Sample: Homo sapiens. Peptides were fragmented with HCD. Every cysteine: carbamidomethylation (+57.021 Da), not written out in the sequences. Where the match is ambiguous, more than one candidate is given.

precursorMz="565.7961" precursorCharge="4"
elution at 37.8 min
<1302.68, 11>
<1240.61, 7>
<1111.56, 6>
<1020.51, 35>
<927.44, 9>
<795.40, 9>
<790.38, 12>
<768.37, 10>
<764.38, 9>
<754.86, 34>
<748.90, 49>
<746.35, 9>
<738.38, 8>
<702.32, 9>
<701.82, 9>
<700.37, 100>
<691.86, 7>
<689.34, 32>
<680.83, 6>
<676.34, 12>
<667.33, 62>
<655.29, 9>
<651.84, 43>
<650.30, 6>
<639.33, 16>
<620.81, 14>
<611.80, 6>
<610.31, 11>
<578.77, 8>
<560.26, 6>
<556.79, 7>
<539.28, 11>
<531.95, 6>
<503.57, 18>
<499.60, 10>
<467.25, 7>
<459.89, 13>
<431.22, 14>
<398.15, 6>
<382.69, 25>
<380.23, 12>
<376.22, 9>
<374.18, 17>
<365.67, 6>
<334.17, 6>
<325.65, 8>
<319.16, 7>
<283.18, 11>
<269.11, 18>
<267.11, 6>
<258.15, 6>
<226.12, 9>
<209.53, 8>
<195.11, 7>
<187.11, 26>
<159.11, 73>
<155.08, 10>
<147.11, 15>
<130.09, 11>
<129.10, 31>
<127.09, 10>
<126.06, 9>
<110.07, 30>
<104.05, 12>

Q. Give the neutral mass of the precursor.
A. The neutral mass is 2259.155 Da, from (m/z − 1.00728) × 4.

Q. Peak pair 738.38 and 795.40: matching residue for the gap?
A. A difference of 57.02 is observed; it matches glycine (G), residue mass 57.02.

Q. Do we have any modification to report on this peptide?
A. Negative.

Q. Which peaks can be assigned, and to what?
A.
y1 +K 147.11
y3 +GD 319.16
y7 738.38
y8 +G 795.40
y10 +PQ 1020.51
y13 +PGK 1302.68
y13(2+) 651.84
y14(2+) +P 700.37
y14(3+) 467.25
y15(2+) +P 748.90
y15(3+) 499.60
y16(3+) +P 531.95
b6 610.31
b7 +G 667.33
b7(2+) 334.17
b8 +P 764.38
b8(2+) 382.69
b9(2+) +P 431.22
b12(2+) +PPG 556.79
y1-H2O 129.10
y1-NH3 130.09
y14-NH3(2+) 691.86
b7-NH3 650.30
b7-NH3(2+) 325.65
b8-NH3(2+) 374.18
a7 639.33
internal-GP-CO 127.09
internal-GP 155.08
internal-PP 195.11
internal-PQ 226.12
internal-PGK 283.18
internal-PPGK 380.23

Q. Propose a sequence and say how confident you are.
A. GGNRPQGPPPPGKPQGPPPQGDK (confident, 99%)

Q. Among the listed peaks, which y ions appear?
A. y1, y3, y7, y8, y10, y13, y14, y15 and y16.

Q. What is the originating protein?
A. Basic salivary proline-rich protein 1 (PRB1, P04280), residues 247 to 269.